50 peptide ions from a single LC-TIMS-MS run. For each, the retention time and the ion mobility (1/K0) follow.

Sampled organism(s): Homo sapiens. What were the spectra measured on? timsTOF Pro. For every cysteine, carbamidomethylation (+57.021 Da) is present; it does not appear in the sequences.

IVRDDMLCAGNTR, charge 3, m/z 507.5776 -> 1/K0 0.787, RT 33.2 min
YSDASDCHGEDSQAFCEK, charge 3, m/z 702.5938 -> 1/K0 0.862, RT 27.0 min
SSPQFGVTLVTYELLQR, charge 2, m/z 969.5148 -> 1/K0 1.168, RT 93.2 min
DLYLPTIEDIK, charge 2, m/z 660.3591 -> 1/K0 0.977, RT 73.3 min
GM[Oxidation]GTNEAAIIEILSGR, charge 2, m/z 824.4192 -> 1/K0 1.041, RT 82.0 min
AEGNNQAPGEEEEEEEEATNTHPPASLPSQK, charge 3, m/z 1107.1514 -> 1/K0 1.053, RT 43.6 min
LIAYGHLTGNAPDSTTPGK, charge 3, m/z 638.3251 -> 1/K0 0.847, RT 42.3 min
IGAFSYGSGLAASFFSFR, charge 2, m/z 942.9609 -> 1/K0 1.125, RT 100.9 min
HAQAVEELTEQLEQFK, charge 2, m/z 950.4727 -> 1/K0 1.140, RT 71.3 min
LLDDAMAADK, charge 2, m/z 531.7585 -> 1/K0 0.861, RT 39.6 min
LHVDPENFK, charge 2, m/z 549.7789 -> 1/K0 0.882, RT 35.8 min
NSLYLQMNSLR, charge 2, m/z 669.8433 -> 1/K0 0.976, RT 57.7 min
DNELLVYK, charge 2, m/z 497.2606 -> 1/K0 0.835, RT 47.5 min
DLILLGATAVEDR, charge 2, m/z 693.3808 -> 1/K0 1.010, RT 76.7 min
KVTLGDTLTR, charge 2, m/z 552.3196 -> 1/K0 0.892, RT 31.2 min
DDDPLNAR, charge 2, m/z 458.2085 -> 1/K0 0.823, RT 29.1 min
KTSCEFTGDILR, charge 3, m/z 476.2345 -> 1/K0 0.770, RT 42.1 min
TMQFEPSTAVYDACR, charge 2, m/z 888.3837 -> 1/K0 1.090, RT 56.1 min
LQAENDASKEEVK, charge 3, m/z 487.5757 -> 1/K0 0.800, RT 19.3 min
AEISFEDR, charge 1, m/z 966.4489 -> 1/K0 1.304, RT 35.3 min
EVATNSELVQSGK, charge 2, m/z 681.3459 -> 1/K0 0.988, RT 29.1 min
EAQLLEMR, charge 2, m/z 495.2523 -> 1/K0 0.837, RT 43.8 min
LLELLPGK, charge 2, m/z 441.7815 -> 1/K0 0.790, RT 59.3 min
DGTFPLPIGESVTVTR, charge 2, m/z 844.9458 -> 1/K0 1.082, RT 79.9 min
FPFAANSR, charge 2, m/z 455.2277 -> 1/K0 0.812, RT 38.8 min
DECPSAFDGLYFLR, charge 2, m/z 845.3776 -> 1/K0 1.050, RT 89.2 min
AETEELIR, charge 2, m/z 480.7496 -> 1/K0 0.828, RT 31.1 min
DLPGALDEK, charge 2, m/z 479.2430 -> 1/K0 0.814, RT 40.5 min
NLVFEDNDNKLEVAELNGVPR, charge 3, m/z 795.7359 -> 1/K0 1.037, RT 70.2 min
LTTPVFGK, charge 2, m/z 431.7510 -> 1/K0 0.762, RT 42.6 min
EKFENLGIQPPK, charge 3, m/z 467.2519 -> 1/K0 0.763, RT 44.4 min
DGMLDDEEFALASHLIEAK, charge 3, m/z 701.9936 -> 1/K0 0.986, RT 92.3 min
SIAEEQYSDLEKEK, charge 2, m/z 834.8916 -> 1/K0 1.121, RT 37.3 min
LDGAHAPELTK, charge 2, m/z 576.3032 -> 1/K0 0.907, RT 28.8 min
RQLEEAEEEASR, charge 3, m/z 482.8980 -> 1/K0 0.769, RT 21.6 min
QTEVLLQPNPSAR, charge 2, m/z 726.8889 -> 1/K0 1.003, RT 42.9 min
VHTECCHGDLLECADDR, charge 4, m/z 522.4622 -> 1/K0 0.799, RT 30.9 min
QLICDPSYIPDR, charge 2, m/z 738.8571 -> 1/K0 1.014, RT 54.3 min
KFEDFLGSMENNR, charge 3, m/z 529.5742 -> 1/K0 0.798, RT 56.8 min
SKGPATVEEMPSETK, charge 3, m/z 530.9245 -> 1/K0 0.792, RT 28.1 min
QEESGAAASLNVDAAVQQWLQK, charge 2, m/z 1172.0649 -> 1/K0 1.299, RT 75.0 min
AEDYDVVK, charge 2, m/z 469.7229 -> 1/K0 0.837, RT 28.3 min
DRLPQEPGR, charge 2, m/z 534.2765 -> 1/K0 0.832, RT 21.4 min
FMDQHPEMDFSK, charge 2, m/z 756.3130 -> 1/K0 1.010, RT 45.3 min
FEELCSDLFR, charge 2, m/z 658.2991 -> 1/K0 0.984, RT 66.5 min
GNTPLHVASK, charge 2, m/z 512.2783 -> 1/K0 0.848, RT 16.3 min
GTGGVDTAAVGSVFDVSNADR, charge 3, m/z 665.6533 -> 1/K0 0.862, RT 51.9 min
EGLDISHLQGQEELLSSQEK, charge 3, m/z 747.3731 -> 1/K0 0.923, RT 63.4 min
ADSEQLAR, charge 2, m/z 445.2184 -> 1/K0 0.775, RT 12.2 min
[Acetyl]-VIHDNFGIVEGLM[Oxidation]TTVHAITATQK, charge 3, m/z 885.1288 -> 1/K0 1.108, RT 97.0 min